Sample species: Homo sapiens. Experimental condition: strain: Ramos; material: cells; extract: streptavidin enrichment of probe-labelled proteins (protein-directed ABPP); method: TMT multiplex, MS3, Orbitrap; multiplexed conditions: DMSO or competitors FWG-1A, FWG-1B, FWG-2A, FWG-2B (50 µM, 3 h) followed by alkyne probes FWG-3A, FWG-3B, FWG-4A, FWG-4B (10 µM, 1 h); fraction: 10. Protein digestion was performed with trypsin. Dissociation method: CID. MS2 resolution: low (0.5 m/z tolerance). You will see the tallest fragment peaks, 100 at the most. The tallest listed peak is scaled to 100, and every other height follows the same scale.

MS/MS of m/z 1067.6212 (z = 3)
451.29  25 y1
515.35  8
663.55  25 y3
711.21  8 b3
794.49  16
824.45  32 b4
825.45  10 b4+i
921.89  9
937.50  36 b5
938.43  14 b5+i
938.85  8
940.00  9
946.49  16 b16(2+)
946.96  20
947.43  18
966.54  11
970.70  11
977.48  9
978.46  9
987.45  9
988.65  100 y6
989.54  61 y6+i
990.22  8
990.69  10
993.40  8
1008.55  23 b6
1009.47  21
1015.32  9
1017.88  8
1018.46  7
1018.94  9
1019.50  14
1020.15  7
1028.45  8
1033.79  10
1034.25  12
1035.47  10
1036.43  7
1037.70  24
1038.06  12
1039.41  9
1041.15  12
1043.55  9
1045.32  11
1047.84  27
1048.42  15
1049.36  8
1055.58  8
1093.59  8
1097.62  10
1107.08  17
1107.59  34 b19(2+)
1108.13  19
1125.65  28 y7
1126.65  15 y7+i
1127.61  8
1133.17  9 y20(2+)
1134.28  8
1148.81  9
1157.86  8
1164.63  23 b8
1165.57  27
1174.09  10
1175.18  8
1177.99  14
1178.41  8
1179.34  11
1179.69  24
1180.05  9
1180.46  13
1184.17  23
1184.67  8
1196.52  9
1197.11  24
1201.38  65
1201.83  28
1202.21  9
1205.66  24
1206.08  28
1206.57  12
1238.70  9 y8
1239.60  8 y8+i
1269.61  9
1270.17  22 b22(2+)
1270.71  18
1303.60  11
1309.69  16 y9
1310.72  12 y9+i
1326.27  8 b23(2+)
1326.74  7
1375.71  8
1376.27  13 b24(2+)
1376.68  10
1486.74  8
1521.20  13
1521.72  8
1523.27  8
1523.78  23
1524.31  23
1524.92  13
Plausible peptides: {"[TMTpro]-YENLIAGVSGGVLSNLALHPLDLVK[TMTpro]": "very high"}
PTMs: a TMTpro tag on the N-terminus and a TMTpro tag on K25
Calculated mass: 3199.8466 Da
Share of listed intensity explained: 35%
Bonds covered: 12 of 24
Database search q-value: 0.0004
Protein: Solute carrier family 25 member 32 (SLC25A32, Q9H2D1)
Protein positions: 23-47
Species: Homo sapiens